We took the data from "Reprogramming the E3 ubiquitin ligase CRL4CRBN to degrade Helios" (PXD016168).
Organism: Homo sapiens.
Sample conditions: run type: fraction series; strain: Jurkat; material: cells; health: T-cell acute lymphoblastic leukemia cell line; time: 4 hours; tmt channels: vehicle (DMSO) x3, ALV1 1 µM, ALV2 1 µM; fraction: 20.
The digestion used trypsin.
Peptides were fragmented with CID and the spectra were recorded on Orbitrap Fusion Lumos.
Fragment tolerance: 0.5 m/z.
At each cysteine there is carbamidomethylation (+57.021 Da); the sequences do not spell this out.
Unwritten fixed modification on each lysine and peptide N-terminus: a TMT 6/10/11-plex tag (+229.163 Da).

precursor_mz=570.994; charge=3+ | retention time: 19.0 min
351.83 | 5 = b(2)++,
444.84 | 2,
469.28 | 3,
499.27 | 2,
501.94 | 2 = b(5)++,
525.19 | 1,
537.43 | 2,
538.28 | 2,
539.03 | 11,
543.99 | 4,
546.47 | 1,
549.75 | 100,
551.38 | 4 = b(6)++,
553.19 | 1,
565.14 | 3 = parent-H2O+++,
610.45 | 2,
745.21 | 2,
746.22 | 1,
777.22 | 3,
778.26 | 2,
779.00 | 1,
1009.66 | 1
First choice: KDGENVSM(+15.99)K (very likely)
Modifications: oxidation on M8 | Chemical formula: C64[13C]12H130N15[15N]3O23S | Calculated monoisotopic mass: 1709.9591 Da | Cleavages seen: 3 of 8 | Taxon: Homo sapiens | Precursor neutral mass: 1709.960 Da | Order not fixed by the main ion series: K1-D2, G3-N5, S7-K9